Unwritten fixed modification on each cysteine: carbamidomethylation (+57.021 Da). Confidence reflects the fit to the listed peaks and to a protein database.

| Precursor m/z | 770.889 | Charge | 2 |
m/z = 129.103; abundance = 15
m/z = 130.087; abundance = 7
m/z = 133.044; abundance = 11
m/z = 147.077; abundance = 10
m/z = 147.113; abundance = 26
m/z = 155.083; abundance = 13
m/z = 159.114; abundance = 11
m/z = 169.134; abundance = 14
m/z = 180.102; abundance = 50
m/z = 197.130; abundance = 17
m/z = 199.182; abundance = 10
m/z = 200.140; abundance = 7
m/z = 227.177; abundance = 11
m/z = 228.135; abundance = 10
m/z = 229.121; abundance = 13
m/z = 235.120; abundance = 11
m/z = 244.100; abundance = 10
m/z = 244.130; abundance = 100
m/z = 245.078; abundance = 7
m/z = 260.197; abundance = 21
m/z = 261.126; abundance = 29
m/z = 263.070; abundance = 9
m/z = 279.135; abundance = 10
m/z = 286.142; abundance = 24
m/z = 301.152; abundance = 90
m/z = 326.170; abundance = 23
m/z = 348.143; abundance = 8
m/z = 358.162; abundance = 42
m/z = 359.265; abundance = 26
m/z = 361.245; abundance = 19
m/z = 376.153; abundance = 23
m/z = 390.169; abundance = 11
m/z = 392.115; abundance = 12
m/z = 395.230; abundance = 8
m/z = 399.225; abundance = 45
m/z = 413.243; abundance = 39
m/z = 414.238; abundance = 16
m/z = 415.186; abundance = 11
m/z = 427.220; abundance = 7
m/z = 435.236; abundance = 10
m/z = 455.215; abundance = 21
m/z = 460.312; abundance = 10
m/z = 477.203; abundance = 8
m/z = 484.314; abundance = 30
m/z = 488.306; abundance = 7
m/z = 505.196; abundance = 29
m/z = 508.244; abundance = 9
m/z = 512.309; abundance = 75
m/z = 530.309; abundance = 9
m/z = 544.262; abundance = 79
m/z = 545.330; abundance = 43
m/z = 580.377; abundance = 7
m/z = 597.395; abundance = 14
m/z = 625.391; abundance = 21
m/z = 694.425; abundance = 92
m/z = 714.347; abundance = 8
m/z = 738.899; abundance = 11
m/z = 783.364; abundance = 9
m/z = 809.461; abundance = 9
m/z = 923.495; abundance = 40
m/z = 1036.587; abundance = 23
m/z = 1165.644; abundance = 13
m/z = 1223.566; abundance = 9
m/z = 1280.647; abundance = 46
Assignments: 129.103 (y1-H2O), 130.087 (y1-NH3), 147.113 (y1), 197.130 (b2-CH4SO), 260.197 (y2), 261.126 (b2), 358.162 (internal-DEI), 361.245 (y3), 376.153 (b3), 392.115 (internal-M[+15.9949]DE), 435.236 (internal-PHVT), 460.312 (y4), 477.203 (a4), 505.196 (b4), 694.425 (y6), 714.347 (y12^2+), 923.495 (y8), 1036.587 (y9), 1280.647 (y11)
Assignment: LM[+15.9949]DEINDPHVTIK, 99%
Molecular formula: C66H109N17O23S | Monoisotopic mass: 1539.7603 Da | Share of listed intensity explained: 33% | Backbone bonds with an ion: 10 of 12 | Protein: Cytochrome c oxidase subunit 2 (mt-co2, Q9MIY7) | Position in protein: 86-98 | Protein's organism: Danio rerio | Neutral mass: 1539.763 Da | Peptide ends: one end was not made by the enzyme

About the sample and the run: This one is from Danio rerio. Tissue lysis in NP-40 buffer, reduction/alkylation, protein aggregation capture on magnetic beads, trypsin/LysC digestion, C18 desalting; nanoLC 50 cm C18, 195 min gradient, Orbitrap Exploris 480 DDA Top15 HCD. Experimental condition: material: gut; genotype: wild type. The protein sample was treated with trypsin for digestion. Spectra from Orbitrap Exploris 480, fragmentation method HCD.